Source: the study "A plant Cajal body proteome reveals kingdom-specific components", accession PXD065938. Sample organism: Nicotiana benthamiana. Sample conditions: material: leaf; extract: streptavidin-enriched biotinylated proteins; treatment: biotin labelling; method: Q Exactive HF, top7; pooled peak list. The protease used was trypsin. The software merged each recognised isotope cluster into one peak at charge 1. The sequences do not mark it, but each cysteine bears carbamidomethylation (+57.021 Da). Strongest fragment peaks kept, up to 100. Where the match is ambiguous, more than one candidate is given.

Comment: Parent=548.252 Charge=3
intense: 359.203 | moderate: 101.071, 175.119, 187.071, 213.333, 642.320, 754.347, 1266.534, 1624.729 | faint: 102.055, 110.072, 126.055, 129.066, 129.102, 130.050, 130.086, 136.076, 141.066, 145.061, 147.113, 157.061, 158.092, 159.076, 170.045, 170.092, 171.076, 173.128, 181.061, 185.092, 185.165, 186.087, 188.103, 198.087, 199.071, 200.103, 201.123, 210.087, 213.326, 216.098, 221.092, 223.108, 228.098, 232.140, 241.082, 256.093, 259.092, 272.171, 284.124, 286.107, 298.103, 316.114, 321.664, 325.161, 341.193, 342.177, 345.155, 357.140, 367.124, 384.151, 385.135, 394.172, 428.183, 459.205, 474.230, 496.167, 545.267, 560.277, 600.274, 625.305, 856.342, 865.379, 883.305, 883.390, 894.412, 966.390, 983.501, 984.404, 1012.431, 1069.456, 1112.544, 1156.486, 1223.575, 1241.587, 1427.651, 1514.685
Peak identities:
175.119,y1
359.203,y3
474.230,y4
545.267,y5
642.320,y6
321.664,y6++
983.501,y9
1112.544,y10
1241.587,y11
1427.651,y13
1514.685,y14
216.098,b2
158.092,y1-NH3
341.193,y3-H2O
342.177,y3-NH3
1223.575,y11-H2O
198.087,b2-H2O
199.071,b2-NH3
256.093,b3-NH3
384.151,b4-H2O
385.135,b4-NH3
856.342,b8-NH3
428.183,b8-H2O++
984.404,b9-NH3
1266.534,b12-H2O
101.071,a1
188.103,a2
145.061,internal SG
159.076,internal GE-CO
185.092,internal PS
187.071,internal GE
241.082,internal EE-H2O
259.092,internal EE
284.124,internal PAD
298.103,internal GEE-H2O
316.114,internal GEE
102.055,Imm-E
Assignment: QSGEEEGRQPADPSR, 99%
Formula: C64H103N23O28
Share of listed intensity explained: 63%
Bond coverage: 10 of 14
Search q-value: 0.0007